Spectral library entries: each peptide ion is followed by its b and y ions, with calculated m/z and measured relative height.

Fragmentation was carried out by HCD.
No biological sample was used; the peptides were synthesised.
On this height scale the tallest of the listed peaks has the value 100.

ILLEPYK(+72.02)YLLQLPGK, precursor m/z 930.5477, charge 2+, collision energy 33
{147.11, 14} = y1|{204.13, 12} = y2|{227.18, 100} = b2|{301.19, 86} = y3|{340.26, 20} = b3|{414.27, 15} = y4|{469.30, 5} = b4|{542.33, 9} = y5
{655.41, 13} = y6|{696.40, 16} = y11^2+|{768.50, 9} = y7|{929.53, 4} = b7|{931.56, 16} = y8|{1092.60, 19} = b8|{1131.68, 8} = y9|{1205.68, 3} = b9
{1294.74, 3} = y10|{1391.79, 29} = y11|{1520.84, 6} = y12

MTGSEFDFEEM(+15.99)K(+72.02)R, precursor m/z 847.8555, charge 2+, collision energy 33
{175.12, 38} = y1|{233.10, 43} = b2|{290.12, 9} = b3|{375.24, 16} = y2|{377.15, 14} = b4|{506.19, 8} = b5|{522.27, 18} = y3|{595.26, 4} = y8^2+
{651.31, 33} = y4|{653.26, 3} = b6|{768.29, 4} = b7|{780.36, 58} = y5|{927.42, 69} = y6|{1042.45, 100} = y7|{1189.52, 71} = y8|{1318.56, 22} = y9
{1405.59, 11} = y10|{1462.62, 35} = y11|{1563.66, 8} = y12

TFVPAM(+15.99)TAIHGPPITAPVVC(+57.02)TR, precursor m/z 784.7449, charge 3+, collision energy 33
{175.12, 18} = y1|{249.12, 100} = b2|{348.19, 12} = b3|{634.34, 14} = y12^2+|{702.87, 8} = y13^2+|{731.39, 8} = y6|{903.47, 3} = y8|{1267.68, 34} = y12

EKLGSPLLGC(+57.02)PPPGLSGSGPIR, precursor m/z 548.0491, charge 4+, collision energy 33
{175.12, 20} = y1|{193.13, 17} = y3^2+|{258.14, 3} = b2|{288.20, 9} = y2|{371.23, 4} = b3|{385.26, 100} = y3|{515.28, 6} = b5|{529.31, 6} = y5
{586.33, 9} = y6|{843.47, 2} = y9